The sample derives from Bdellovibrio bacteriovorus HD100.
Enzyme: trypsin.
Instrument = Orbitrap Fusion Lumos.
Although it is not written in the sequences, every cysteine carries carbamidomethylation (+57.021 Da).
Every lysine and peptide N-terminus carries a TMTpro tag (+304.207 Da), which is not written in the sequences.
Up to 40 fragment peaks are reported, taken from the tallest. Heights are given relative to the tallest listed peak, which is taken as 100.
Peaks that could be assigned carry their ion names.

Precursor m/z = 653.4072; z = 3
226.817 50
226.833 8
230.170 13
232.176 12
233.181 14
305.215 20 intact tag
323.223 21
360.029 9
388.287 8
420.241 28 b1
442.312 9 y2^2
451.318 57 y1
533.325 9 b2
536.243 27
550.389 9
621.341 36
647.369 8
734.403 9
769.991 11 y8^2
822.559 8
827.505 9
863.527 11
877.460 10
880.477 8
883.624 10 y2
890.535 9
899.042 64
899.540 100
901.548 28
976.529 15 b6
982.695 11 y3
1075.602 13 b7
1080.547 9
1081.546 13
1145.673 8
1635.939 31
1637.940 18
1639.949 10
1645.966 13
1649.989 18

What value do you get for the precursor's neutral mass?
Mass (neutral) 1957.200 Da, computed as (m/z − 1.00728) × 3.

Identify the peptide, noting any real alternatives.
DLEINSVKK
P(correct): 0.99

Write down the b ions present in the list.
b1, b2, b6 and b7.

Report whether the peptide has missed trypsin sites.
The number of missed sites is 1: after K8.